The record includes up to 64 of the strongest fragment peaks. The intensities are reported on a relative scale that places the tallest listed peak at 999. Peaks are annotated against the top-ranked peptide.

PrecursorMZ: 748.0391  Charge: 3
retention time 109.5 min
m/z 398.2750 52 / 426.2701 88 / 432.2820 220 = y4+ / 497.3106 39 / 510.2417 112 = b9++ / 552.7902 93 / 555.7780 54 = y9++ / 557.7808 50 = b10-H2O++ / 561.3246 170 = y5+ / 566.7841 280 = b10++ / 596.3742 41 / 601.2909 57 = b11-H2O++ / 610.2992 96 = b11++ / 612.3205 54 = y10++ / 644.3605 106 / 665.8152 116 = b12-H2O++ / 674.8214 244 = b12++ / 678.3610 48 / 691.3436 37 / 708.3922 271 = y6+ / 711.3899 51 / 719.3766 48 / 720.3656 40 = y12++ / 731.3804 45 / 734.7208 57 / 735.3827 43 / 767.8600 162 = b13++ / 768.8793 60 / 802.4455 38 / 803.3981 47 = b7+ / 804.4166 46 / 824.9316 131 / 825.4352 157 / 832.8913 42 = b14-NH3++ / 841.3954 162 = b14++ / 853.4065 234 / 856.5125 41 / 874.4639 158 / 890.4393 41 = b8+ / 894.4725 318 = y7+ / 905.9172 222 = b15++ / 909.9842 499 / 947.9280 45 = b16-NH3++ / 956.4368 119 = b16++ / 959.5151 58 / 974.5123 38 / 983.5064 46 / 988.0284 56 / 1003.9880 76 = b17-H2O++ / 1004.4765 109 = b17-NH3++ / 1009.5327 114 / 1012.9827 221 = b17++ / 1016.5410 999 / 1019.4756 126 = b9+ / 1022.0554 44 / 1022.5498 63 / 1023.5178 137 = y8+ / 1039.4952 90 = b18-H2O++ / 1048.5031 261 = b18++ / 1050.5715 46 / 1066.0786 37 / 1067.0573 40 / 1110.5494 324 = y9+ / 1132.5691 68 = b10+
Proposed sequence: IAREEGFSEISEWFETLAK
How sure: 0.99
Mods: none
Chemical formula: C102H152N24O33
Mass error: +0.0 ppm
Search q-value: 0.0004
Stretches of unproven order: I1-F7

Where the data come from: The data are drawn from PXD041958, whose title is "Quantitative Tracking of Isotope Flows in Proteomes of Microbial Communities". The sample: organism: acid mine drainage microbial community; material: biofilm; time: time point 0; setting: laboratory bioreactor, 40 °C, aerobic. enzyme=trypsin. Data were collected with CID fragmentation on LTQ Orbitrap Velos.